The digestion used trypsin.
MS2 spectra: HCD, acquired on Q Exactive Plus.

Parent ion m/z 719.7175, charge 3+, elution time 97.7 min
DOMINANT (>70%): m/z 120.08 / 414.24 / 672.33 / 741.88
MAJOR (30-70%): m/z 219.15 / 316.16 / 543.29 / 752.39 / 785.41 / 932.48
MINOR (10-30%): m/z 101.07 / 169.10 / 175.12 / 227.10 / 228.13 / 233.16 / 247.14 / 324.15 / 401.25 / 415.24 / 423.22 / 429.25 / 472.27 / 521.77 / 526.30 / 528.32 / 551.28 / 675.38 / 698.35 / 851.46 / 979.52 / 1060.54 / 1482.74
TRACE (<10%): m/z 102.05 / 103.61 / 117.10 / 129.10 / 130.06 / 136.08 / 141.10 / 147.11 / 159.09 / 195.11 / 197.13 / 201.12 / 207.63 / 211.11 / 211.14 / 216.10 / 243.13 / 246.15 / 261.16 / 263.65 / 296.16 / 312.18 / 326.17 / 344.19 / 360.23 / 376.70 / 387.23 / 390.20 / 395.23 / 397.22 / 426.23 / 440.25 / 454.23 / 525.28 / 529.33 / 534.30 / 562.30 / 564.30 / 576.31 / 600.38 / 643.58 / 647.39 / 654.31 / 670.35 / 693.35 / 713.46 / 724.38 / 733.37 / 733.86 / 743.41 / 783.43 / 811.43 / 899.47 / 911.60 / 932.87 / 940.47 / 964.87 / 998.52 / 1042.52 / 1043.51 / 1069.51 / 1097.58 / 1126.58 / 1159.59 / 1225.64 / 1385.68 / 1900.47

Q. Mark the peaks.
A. 741.88 y_13++; 120.08 imm(F); 672.33 y_6; 414.24 y_4; 785.41 y_7; 932.48 y_8; 316.16 internal FPA; 543.29 y_5; 219.15 a_2; 429.25 internal PAFL; 551.28 internal PPEVQ; 675.38 b_6; 324.15 internal PPE; 169.10 internal PA; 1060.54 y_9; 423.22 internal PPEV; 175.12 y_1; 247.14 b_2; 101.07 imm(Q); 521.77 y_9-H2O++; 233.16 internal FL-CO; 698.35 internal PPEVQF; 228.13 internal VQ; 526.30 internal PAFLP; 1482.74 y_13; 227.10 internal PE; 261.16 internal FL; 397.22 b_4-H2O; 693.35 y_12++; 562.30 b_5; 1043.51 y_9-NH3; 733.37 y_13-NH3++; 647.39 a_6; 654.31 y_6-H2O; 1159.59 y_10; 1385.68 y_12; 243.13 internal LE; 998.52 b_9; 102.05 imm(E); 344.19 b_3; 326.17 internal PEV; 195.11 internal PP; 534.30 a_5; 141.10 internal PA-CO; 207.63 y_4++; 454.23 internal PEVQ; 1225.64 b_11; 1042.52 y_9-H2O; 525.28 y_5-H2O; 390.20 internal FLE; 246.15 y_2; 211.14 internal LP

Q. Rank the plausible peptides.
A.
  VFPAFLPPEVQFLEEPAAR, 99%

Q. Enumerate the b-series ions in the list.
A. b2, b3, b5, b6, b9 and b11.

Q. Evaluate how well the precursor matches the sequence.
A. Against the calculated m/z of 719.7175, the error is 0.0 ppm.

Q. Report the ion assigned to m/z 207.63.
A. Identity of m/z 207.63: y_4++ - the last 4 residues (PAAR), charge 2+.

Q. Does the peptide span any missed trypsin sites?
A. Zero missed sites.